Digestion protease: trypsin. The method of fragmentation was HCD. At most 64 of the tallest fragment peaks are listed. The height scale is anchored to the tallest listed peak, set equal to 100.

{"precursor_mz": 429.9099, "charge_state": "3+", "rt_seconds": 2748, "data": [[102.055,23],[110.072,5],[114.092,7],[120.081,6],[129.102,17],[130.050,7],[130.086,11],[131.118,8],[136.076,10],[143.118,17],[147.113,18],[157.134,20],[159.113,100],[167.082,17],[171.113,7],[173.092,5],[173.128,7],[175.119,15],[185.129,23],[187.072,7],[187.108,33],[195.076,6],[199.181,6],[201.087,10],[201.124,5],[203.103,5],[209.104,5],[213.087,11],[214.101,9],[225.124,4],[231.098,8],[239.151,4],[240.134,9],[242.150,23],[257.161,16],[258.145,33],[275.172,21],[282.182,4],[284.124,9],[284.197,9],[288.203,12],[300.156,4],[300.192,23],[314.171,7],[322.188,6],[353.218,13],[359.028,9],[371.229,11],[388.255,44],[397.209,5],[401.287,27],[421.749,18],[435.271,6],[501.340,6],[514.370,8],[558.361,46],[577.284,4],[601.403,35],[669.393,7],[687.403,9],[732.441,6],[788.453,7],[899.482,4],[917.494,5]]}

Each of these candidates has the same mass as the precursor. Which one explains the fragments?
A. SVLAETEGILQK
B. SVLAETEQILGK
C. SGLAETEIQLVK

The answer is SVLAETEGILQK, option A. Matched b and y ions by option: 11 for A, 9 for B and 2 for C.

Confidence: 0.99
Assignments: [(159.113, "a2"), (558.361, "y5"), (388.255, "y3"), (187.108, "b2"), (258.145, "y2-NH3"), (185.129, "internal LA"), (242.150, "internal LQ"), (102.055, "imm. E"), (300.192, "b3"), (275.172, "y2"), (157.134, "internal LA-CO"), (147.113, "y1"), (143.118, "internal GI-CO"), (129.102, "y1-H2O"), (257.161, "y2-H2O"), (353.218, "b4-H2O"), (130.086, "y1-NH3"), (371.229, "b4"), (213.087, "internal ET-H2O"), (201.087, "internal AE"), (284.197, "internal VLA"), (687.403, "y6"), (231.098, "internal ET"), (314.171, "internal LAE"), (669.393, "y6-H2O"), (187.072, "internal EG"), (788.453, "y7"), (171.113, "internal GI"), (501.340, "y4"), (917.494, "y8"), (173.092, "internal AE-CO"), (203.103, "internal ET-CO"), (300.156, "internal EGI"), (282.182, "b3-H2O"), (899.482, "y8-H2O")]
Another precursor seems to contribute: QMSLLLR (2+), giving y1 175.119, y2 288.203, y3 401.287, y4 514.370, y5 601.403, y6 732.441